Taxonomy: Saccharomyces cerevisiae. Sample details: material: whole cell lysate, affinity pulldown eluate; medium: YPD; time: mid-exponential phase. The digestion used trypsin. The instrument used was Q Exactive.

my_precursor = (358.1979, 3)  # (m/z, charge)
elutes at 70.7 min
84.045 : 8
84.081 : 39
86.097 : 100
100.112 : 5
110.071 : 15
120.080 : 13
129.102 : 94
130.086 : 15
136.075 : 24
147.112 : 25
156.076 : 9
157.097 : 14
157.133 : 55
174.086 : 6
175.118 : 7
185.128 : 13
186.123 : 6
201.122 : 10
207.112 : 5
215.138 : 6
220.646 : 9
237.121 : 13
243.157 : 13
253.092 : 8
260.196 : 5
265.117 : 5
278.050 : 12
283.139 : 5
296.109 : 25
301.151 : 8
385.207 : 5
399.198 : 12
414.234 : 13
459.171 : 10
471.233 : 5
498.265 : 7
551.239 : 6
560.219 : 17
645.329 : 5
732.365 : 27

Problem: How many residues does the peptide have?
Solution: The peptide has 10 residues.

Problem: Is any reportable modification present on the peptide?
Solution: No, none to report.

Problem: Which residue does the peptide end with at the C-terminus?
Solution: Lysine, i.e. K.

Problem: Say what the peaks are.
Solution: y1 +K at 147.112, y3 +HD at 399.198, y4 +V at 498.265, y5 +F at 645.329, y6 +S at 732.365, b2 +GV at 157.097, y1-NH3 at 130.086, a2 at 129.102, int. AI-CO at 157.133, int. AI at 185.128, int. IS at 201.122, int. HD at 253.092, int. SFVH at 471.233, imm(K-NH3) at 84.081, imm(L/I) at 86.097, imm(H) at 110.071, imm(F) at 120.080

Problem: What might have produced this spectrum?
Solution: {"GVAISFVHDK": 0.99}
Probable co-eluting peptide: GKDLVTYC(+45.99)K [z=3] - b2 at 186.123, y2 at 296.109, b3 at 301.151, b4 at 414.234, y3 at 459.171, y4 at 560.219